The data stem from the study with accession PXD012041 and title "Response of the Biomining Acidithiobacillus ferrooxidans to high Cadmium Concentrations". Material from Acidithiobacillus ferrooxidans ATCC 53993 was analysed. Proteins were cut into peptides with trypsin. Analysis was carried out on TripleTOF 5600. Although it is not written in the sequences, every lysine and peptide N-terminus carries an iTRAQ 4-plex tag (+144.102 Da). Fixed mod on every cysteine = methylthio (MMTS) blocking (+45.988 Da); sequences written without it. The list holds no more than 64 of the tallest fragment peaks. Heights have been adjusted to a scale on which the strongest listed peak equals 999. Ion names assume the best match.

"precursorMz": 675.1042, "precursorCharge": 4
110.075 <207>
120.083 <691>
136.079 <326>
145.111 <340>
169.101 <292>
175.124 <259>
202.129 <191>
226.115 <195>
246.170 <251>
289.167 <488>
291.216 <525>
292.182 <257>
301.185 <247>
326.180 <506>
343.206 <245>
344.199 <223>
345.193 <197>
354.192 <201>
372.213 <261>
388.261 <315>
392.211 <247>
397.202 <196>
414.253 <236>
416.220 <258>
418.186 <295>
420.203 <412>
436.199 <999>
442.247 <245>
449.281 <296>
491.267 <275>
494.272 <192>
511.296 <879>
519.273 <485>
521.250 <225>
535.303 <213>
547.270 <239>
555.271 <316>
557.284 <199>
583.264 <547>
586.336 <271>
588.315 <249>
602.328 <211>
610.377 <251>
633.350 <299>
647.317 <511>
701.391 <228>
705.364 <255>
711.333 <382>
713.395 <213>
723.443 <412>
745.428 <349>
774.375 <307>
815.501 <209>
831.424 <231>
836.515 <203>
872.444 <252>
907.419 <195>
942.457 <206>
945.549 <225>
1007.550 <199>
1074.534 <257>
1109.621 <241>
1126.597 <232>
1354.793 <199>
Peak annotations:
y_3 +PAR	343.206
y_4 +A	414.253
y_5 +P	511.296
y_6 +V	610.377
y_7 +I	723.443
y_11	1354.793
b_1 +G	202.129
b_2 +S	289.167
b_3 +M(ox)	436.199
b_4 +F	583.264
b_5 +Q	711.333
y_3-17	326.180
y_5-17	494.272
b_3-18	418.186
a_4	555.271
int MDK	519.273
imm. F	120.083
imm. Y	136.079
Potential peptides:
  GSM(ox)FQPGPAFYMDKLIVPAPAR [0.99]
Modifications: oxidation on M3; Formula: C119[13C]6H193N29[15N]2O31S2; Monoisotopic mass: 2696.4062 Da; Bonds covered: 11 of 21; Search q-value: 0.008; Protein match: Fructose-1,6-bisphosphatase (glpX, A0A2W1K1G0); Position in protein: 112-133; Protein's organism: Acidithiobacillus ferrooxidans; Residues the ladder does not order: P6-Y11, M12-L15, P20-R22